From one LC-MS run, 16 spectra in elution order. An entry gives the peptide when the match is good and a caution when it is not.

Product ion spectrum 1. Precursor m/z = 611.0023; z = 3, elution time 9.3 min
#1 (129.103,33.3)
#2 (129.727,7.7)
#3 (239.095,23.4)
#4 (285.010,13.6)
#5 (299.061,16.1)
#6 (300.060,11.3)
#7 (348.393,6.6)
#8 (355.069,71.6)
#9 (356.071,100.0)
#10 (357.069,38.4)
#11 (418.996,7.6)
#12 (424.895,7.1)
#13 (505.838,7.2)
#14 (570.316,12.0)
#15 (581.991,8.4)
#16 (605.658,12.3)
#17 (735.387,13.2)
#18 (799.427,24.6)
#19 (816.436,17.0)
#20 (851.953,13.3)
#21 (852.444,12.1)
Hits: no reliable match

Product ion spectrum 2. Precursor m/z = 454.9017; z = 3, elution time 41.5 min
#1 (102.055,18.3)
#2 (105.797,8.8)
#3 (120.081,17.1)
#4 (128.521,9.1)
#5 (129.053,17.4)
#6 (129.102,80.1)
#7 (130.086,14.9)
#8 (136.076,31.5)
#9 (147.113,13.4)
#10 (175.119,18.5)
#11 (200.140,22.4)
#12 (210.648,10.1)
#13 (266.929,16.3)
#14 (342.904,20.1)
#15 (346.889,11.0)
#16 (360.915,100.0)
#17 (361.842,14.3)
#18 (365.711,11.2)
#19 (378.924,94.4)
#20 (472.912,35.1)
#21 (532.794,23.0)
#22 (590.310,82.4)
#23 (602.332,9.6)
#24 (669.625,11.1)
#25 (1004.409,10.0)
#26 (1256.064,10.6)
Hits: no confident match

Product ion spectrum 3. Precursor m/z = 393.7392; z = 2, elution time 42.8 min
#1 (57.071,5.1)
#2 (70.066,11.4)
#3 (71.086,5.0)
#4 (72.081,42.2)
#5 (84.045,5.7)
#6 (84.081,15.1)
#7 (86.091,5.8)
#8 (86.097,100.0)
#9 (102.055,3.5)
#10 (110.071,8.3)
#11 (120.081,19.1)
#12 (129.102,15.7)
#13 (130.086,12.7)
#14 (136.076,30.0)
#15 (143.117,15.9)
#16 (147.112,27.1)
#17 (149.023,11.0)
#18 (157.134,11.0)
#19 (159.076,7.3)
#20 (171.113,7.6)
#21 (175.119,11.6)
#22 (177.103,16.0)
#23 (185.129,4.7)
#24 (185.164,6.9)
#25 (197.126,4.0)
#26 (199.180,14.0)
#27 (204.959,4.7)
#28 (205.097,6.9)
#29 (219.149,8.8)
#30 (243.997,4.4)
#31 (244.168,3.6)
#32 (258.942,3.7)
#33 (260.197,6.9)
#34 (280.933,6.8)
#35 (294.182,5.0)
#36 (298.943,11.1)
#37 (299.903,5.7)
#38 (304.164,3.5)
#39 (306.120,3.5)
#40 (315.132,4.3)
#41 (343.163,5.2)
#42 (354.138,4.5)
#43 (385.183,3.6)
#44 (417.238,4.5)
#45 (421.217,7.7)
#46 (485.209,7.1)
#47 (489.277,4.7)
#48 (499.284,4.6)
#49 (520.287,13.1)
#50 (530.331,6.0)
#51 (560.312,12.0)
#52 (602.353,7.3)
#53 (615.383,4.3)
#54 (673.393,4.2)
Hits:
* LADQVLK, 0.65
* AIIDNLK, 0.15
More than one peptide fits the precursor and some of the fragments.
Fragment ions, taking the likeliest candidate:
#1 (57.071,5.1) n/a
#2 (70.066,11.4) n/a
#3 (71.086,5.0) n/a
#4 (72.081,42.2) V immonium
#5 (84.045,5.7) Q-NH3 immonium
#6 (84.081,15.1) K-NH3 immonium
#7 (86.091,5.8) n/a
#8 (86.097,100.0) L/I immonium
#9 (102.055,3.5) n/a
#10 (110.071,8.3) n/a
#11 (120.081,19.1) n/a
#12 (129.102,15.7) y1-H2O
#13 (130.086,12.7) y1-NH3
#14 (136.076,30.0) n/a
#15 (143.117,15.9) n/a
#16 (147.112,27.1) y1
#17 (149.023,11.0) n/a
#18 (157.134,11.0) a2
#19 (159.076,7.3) n/a
#20 (171.113,7.6) n/a
#21 (175.119,11.6) n/a
#22 (177.103,16.0) n/a
#23 (185.129,4.7) b2
#24 (185.164,6.9) n/a
#25 (197.126,4.0) n/a
#26 (199.180,14.0) n/a
#27 (204.959,4.7) n/a
#28 (205.097,6.9) n/a
#29 (219.149,8.8) n/a
#30 (243.997,4.4) n/a
#31 (244.168,3.6) y4^2+
#32 (258.942,3.7) n/a
#33 (260.197,6.9) y2
#34 (280.933,6.8) n/a
#35 (294.182,5.0) n/a
#36 (298.943,11.1) n/a
#37 (299.903,5.7) n/a
#38 (304.164,3.5) n/a
#39 (306.120,3.5) n/a
#40 (315.132,4.3) internal-ADQ
#41 (343.163,5.2) internal-DQV
#42 (354.138,4.5) n/a
#43 (385.183,3.6) n/a
#44 (417.238,4.5) n/a
#45 (421.217,7.7) n/a
#46 (485.209,7.1) n/a
#47 (489.277,4.7) n/a
#48 (499.284,4.6) n/a
#49 (520.287,13.1) n/a
#50 (530.331,6.0) n/a
#51 (560.312,12.0) n/a
#52 (602.353,7.3) y5
#53 (615.383,4.3) n/a
#54 (673.393,4.2) y6

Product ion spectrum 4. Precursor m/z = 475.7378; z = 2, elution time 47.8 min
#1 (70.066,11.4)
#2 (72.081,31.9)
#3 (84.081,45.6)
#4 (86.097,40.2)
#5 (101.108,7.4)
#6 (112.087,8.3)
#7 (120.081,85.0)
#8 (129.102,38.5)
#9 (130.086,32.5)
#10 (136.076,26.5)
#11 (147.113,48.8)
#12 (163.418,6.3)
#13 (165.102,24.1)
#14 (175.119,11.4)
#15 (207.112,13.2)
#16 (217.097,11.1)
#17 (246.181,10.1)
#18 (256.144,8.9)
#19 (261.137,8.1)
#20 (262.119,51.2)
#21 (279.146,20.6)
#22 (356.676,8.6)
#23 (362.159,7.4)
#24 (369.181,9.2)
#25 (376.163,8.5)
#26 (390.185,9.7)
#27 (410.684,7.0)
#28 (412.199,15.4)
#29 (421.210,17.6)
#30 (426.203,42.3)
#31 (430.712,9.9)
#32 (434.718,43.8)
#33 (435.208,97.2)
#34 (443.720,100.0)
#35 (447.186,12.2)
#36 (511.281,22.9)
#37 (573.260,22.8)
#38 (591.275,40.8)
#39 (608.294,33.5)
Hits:
* NFKADNGGK, 0.40
Fragment ions:
#1 (70.066,11.4) n/a
#2 (72.081,31.9) n/a
#3 (84.081,45.6) K-NH3 immonium
#4 (86.097,40.2) n/a
#5 (101.108,7.4) K immonium
#6 (112.087,8.3) n/a
#7 (120.081,85.0) F immonium
#8 (129.102,38.5) y1-H2O
#9 (130.086,32.5) y1-NH3
#10 (136.076,26.5) n/a
#11 (147.113,48.8) y1
#12 (163.418,6.3) n/a
#13 (165.102,24.1) n/a
#14 (175.119,11.4) n/a
#15 (207.112,13.2) n/a
#16 (217.097,11.1) n/a
#17 (246.181,10.1) n/a
#18 (256.144,8.9) n/a
#19 (261.137,8.1) n/a
#20 (262.119,51.2) b2
#21 (279.146,20.6) n/a
#22 (356.676,8.6) n/a
#23 (362.159,7.4) n/a
#24 (369.181,9.2) n/a
#25 (376.163,8.5) n/a
#26 (390.185,9.7) n/a
#27 (410.684,7.0) n/a
#28 (412.199,15.4) n/a
#29 (421.210,17.6) n/a
#30 (426.203,42.3) n/a
#31 (430.712,9.9) n/a
#32 (434.718,43.8) n/a
#33 (435.208,97.2) n/a
#34 (443.720,100.0) n/a
#35 (447.186,12.2) n/a
#36 (511.281,22.9) n/a
#37 (573.260,22.8) n/a
#38 (591.275,40.8) n/a
#39 (608.294,33.5) n/a

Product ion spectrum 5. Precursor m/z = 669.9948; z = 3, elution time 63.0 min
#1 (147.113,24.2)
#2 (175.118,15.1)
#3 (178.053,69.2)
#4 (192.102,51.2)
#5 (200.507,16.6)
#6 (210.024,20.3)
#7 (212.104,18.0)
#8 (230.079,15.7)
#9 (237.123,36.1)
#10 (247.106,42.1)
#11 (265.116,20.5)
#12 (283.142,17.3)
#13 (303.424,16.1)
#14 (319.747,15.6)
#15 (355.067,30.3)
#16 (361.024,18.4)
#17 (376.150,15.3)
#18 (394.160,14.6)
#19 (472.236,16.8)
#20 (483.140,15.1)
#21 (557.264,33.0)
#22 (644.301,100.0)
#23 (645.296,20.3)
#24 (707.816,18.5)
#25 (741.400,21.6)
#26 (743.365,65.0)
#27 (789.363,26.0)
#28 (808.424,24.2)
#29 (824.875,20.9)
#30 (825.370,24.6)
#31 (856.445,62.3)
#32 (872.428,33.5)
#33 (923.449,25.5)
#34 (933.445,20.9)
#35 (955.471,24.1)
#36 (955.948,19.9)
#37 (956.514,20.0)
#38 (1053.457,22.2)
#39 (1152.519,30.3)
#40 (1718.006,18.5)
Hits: not identified

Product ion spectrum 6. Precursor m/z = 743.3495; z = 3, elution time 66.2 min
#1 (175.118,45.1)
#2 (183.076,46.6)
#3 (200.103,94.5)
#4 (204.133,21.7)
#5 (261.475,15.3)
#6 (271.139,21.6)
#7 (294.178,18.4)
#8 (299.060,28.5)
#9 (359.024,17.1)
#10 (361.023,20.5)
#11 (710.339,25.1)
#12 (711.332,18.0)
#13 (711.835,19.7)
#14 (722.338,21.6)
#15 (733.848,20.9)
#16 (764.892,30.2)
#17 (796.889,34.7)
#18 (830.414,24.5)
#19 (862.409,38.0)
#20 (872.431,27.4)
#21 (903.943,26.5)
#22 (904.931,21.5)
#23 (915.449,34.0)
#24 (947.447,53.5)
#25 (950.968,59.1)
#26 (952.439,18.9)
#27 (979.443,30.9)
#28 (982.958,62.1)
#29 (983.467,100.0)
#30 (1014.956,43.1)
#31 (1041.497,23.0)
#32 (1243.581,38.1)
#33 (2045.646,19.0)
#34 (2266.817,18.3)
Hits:
* AQASM(+15.99)MTM(+15.99)ASLEMTNPAVRR, 0.55
* AQASM(+15.99)MTMASLEM(+15.99)TNPAVRR, 0.30
The doubt is over which residue is modified.
Fragment ions, taking the likeliest candidate:
#1 (175.118,45.1) y1
#2 (183.076,46.6) b2-NH3
#3 (200.103,94.5) b2
#4 (204.133,21.7) n/a
#5 (261.475,15.3) n/a
#6 (271.139,21.6) b3
#7 (294.178,18.4) n/a
#8 (299.060,28.5) n/a
#9 (359.024,17.1) n/a
#10 (361.023,20.5) n/a
#11 (710.339,25.1) n/a
#12 (711.332,18.0) n/a
#13 (711.835,19.7) n/a
#14 (722.338,21.6) n/a
#15 (733.848,20.9) n/a
#16 (764.892,30.2) y14-CH4SO^2+
#17 (796.889,34.7) y14^2+
#18 (830.414,24.5) y15-CH4SO^2+
#19 (862.409,38.0) y15^2+
#20 (872.431,27.4) n/a
#21 (903.943,26.5) n/a
#22 (904.931,21.5) n/a
#23 (915.449,34.0) n/a
#24 (947.447,53.5) y17-CH4SO^2+
#25 (950.968,59.1) n/a
#26 (952.439,18.9) n/a
#27 (979.443,30.9) y17^2+
#28 (982.958,62.1) y18-CH4SO^2+
#29 (983.467,100.0) y18-CH4SO^2+ 13C
#30 (1014.956,43.1) y18^2+
#31 (1041.497,23.0) n/a
#32 (1243.581,38.1) n/a
#33 (2045.646,19.0) n/a
#34 (2266.817,18.3) n/a

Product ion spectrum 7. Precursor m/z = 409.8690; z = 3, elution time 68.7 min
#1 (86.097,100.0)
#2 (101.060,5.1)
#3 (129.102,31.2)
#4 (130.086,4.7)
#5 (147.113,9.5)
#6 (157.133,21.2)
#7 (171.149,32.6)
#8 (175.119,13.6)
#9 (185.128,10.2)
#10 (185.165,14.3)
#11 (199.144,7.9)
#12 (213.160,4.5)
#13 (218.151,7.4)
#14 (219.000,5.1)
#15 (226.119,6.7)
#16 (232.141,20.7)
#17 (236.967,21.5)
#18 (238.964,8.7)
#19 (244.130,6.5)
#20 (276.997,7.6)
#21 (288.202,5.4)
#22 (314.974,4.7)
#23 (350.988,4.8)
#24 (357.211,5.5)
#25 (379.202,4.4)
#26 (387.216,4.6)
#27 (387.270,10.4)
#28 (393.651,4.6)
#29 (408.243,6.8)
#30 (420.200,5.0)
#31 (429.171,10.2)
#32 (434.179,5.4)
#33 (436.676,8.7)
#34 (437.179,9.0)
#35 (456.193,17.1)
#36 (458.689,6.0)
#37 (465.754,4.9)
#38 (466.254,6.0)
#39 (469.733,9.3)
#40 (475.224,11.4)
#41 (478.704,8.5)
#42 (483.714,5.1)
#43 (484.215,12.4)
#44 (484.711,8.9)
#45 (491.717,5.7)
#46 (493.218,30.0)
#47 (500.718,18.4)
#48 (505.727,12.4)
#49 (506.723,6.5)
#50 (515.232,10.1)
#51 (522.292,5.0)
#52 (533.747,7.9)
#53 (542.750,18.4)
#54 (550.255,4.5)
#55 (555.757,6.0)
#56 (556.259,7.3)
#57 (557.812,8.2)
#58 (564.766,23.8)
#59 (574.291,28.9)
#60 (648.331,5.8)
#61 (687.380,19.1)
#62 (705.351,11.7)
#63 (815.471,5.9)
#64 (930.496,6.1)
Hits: none found
Several fragments fit a peptide of similar m/z: IALDKLVQDGR (3+), giving y1 175.119, b2 185.128, y2 232.141, y4 475.224, y5 574.291, y6 687.380, y7 815.471, y8 930.496

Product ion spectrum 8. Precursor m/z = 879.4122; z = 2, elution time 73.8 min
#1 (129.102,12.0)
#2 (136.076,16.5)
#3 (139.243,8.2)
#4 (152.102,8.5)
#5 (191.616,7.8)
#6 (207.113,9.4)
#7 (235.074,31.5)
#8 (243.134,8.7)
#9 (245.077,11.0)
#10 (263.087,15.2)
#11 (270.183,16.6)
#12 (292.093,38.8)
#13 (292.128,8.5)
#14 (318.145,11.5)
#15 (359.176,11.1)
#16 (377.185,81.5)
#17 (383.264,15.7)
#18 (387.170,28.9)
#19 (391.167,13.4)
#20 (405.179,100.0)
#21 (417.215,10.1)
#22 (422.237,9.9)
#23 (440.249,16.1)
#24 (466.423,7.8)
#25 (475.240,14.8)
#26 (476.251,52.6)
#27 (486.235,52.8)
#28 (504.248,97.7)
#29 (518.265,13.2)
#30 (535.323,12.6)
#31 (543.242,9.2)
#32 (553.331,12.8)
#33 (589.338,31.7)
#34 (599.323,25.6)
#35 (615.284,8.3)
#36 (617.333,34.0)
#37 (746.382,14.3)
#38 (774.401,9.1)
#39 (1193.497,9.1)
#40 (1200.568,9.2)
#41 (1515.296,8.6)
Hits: no confident match

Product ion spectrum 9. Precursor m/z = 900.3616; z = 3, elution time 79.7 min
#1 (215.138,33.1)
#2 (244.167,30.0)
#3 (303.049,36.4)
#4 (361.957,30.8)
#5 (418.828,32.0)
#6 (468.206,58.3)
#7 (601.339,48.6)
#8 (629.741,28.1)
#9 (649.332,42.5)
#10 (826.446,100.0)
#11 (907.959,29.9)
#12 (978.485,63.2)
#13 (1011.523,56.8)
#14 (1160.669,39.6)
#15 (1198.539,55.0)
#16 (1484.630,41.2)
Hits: no peptide assigned

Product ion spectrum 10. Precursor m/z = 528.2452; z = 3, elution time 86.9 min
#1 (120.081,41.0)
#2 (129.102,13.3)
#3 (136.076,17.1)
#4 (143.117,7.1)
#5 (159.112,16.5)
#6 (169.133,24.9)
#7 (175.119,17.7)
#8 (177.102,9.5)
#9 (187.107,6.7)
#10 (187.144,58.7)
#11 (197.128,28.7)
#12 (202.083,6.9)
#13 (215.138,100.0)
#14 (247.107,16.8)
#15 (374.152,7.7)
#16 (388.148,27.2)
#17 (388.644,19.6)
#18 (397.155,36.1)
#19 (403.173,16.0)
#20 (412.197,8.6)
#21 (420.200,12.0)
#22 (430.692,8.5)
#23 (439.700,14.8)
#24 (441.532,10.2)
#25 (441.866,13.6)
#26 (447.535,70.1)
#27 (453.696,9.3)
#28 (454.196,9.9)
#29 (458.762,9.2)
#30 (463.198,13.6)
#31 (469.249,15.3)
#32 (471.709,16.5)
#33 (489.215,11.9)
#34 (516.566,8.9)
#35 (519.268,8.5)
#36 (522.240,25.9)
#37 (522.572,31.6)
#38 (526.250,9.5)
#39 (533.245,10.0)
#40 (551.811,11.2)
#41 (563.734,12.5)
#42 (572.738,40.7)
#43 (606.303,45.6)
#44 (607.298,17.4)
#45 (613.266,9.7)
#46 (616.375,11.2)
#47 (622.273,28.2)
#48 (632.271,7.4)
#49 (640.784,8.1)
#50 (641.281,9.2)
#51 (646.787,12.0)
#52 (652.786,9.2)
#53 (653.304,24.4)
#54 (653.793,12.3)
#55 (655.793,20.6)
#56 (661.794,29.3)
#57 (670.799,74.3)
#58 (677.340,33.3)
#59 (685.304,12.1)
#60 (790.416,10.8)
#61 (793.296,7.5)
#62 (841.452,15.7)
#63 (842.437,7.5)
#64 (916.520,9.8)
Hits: unassigned

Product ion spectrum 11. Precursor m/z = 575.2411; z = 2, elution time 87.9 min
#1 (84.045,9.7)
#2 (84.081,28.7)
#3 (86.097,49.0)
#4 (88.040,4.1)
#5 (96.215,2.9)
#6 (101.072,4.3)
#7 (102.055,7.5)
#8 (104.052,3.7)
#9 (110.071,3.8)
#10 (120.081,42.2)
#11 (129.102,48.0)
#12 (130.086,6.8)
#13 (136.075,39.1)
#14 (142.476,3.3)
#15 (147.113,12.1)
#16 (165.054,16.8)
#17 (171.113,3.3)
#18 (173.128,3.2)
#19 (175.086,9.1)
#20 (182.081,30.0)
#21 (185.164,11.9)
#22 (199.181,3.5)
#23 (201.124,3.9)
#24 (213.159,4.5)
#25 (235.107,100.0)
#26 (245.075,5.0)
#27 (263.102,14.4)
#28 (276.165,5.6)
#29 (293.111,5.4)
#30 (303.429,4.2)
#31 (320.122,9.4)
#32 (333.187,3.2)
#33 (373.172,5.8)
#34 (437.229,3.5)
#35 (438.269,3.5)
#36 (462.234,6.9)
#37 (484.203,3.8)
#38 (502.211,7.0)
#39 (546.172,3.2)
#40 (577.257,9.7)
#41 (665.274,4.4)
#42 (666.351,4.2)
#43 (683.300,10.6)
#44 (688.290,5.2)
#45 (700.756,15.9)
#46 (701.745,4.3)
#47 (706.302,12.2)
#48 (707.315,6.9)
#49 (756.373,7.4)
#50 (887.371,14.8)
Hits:
* DFGFKEDEY, 0.60
Fragment ions:
#1 (84.045,9.7) E-H2O immonium
#2 (84.081,28.7) K-NH3 immonium
#3 (86.097,49.0) n/a
#4 (88.040,4.1) a1
#5 (96.215,2.9) n/a
#6 (101.072,4.3) n/a
#7 (102.055,7.5) E immonium
#8 (104.052,3.7) n/a
#9 (110.071,3.8) n/a
#10 (120.081,42.2) F immonium
#11 (129.102,48.0) n/a
#12 (130.086,6.8) n/a
#13 (136.075,39.1) Y immonium
#14 (142.476,3.3) n/a
#15 (147.113,12.1) n/a
#16 (165.054,16.8) n/a
#17 (171.113,3.3) n/a
#18 (173.128,3.2) n/a
#19 (175.086,9.1) n/a
#20 (182.081,30.0) y1
#21 (185.164,11.9) n/a
#22 (199.181,3.5) n/a
#23 (201.124,3.9) n/a
#24 (213.159,4.5) n/a
#25 (235.107,100.0) a2
#26 (245.075,5.0) internal-ED
#27 (263.102,14.4) b2
#28 (276.165,5.6) n/a
#29 (293.111,5.4) y2-H2O
#30 (303.429,4.2) n/a
#31 (320.122,9.4) b3
#32 (333.187,3.2) n/a
#33 (373.172,5.8) internal-KED
#34 (437.229,3.5) n/a
#35 (438.269,3.5) n/a
#36 (462.234,6.9) internal-GFKE
#37 (484.203,3.8) n/a
#38 (502.211,7.0) internal-KEDE
#39 (546.172,3.2) n/a
#40 (577.257,9.7) n/a
#41 (665.274,4.4) y5-H2O
#42 (666.351,4.2) n/a
#43 (683.300,10.6) n/a
#44 (688.290,5.2) n/a
#45 (700.756,15.9) n/a
#46 (701.745,4.3) n/a
#47 (706.302,12.2) n/a
#48 (707.315,6.9) n/a
#49 (756.373,7.4) n/a
#50 (887.371,14.8) y7

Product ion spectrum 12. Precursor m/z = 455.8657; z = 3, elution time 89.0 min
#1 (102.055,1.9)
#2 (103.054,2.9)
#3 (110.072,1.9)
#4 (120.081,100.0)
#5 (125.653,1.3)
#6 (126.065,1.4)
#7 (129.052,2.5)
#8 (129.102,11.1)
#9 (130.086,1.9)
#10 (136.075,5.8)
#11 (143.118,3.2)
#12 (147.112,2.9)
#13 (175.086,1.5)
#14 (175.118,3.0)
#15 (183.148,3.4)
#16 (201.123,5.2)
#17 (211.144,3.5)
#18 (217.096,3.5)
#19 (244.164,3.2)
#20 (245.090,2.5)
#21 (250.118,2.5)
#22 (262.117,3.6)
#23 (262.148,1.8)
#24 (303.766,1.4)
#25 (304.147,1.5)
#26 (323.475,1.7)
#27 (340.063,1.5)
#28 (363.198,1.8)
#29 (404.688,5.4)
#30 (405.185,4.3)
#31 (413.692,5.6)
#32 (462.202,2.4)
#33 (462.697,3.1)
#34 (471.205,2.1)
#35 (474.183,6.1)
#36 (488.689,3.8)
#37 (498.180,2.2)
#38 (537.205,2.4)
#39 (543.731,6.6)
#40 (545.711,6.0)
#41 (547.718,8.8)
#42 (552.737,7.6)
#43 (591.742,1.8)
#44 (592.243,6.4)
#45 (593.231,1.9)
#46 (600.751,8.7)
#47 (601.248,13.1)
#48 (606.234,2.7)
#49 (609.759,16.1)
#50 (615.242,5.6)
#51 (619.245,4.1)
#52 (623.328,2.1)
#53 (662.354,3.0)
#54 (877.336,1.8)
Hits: not identified

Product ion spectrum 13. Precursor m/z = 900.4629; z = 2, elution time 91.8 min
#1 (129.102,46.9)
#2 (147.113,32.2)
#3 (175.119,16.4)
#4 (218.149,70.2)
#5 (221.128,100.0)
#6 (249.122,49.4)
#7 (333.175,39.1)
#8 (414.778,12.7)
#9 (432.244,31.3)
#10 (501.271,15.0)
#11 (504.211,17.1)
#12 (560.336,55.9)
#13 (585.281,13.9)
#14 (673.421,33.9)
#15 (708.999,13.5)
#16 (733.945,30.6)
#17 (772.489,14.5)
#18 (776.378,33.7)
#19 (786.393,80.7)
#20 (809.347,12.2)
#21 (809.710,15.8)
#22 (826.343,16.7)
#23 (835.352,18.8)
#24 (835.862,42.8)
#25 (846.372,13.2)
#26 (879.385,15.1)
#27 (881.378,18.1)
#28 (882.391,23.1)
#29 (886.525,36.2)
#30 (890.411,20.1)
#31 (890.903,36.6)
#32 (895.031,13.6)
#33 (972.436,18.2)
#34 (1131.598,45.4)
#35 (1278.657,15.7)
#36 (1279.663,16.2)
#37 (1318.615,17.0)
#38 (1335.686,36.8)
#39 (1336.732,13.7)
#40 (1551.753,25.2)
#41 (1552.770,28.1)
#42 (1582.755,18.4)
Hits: not identified

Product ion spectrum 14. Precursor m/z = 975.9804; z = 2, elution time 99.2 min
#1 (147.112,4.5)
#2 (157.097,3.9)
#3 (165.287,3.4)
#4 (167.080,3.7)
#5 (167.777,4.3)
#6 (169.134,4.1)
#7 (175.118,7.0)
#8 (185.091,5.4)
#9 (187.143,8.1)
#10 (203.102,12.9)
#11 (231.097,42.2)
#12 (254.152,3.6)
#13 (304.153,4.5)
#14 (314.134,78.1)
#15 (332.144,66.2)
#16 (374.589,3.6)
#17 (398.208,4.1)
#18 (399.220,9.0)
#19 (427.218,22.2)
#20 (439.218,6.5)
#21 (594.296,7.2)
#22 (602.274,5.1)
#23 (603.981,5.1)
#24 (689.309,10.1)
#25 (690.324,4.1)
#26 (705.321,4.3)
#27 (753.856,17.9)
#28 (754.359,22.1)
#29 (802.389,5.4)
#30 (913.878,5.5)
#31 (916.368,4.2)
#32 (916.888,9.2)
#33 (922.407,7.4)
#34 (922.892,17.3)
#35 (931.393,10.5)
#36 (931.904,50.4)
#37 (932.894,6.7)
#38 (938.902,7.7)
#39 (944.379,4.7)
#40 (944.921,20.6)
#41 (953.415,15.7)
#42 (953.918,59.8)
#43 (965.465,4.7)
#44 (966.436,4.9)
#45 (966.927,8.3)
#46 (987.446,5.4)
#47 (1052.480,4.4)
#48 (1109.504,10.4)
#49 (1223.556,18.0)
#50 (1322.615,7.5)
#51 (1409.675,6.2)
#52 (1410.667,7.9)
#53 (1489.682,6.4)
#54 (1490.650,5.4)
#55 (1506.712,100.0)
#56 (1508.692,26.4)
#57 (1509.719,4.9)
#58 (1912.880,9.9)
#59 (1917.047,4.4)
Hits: no peptide assigned

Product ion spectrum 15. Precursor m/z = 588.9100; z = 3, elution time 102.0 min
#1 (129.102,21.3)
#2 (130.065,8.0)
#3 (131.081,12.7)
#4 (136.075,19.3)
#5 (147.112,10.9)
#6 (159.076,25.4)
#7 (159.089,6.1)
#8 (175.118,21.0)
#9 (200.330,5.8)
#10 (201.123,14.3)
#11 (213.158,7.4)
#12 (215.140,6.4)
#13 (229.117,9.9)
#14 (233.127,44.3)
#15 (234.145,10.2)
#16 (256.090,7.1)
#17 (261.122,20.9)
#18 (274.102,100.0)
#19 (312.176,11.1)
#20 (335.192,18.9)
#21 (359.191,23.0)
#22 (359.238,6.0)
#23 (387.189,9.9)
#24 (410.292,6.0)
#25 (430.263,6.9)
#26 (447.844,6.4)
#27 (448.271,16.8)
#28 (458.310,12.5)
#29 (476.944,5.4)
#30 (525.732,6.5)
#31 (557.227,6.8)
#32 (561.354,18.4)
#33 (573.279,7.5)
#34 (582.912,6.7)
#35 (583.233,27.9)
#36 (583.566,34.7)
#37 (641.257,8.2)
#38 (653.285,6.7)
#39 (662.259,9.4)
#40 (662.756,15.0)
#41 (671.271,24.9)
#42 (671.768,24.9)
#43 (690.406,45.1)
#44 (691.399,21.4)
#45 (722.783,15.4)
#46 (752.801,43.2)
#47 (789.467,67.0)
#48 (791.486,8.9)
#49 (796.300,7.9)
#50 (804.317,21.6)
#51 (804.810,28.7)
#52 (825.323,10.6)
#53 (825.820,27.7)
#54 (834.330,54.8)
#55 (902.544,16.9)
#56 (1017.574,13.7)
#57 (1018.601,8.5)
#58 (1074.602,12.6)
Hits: no confident match
Several fragments fit a peptide of similar m/z: TGDIVEILTSK (2+), giving y1 147.112, b2 159.076, y2 234.145, b3 274.102, y3 335.192, b4 387.189, y6 690.406, y7 789.467, y10 1074.602

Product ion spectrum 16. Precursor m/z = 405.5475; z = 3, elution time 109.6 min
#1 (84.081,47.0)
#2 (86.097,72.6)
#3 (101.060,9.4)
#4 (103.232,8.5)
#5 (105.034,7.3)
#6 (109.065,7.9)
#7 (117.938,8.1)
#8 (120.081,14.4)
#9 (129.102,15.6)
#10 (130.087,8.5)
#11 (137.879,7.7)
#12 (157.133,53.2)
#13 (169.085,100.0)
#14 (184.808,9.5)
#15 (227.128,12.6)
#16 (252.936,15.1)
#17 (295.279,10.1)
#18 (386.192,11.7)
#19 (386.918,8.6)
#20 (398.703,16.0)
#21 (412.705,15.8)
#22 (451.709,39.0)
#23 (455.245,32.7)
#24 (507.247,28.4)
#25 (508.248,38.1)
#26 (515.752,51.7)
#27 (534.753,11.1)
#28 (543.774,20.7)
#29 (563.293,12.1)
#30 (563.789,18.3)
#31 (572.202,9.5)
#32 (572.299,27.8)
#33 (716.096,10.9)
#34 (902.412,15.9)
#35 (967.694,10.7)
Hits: unassigned

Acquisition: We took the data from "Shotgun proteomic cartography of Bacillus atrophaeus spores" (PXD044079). The sample derives from Bacillus atrophaeus ATCC 9372. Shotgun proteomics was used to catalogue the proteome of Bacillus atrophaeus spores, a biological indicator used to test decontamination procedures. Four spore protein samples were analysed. Experimental condition: strain: ATCC 9372; material: spores; extract: SDS-PAGE single band, trypsin digest. Proteins were cut into peptides with trypsin. Mass spectrometer: Q Exactive HF.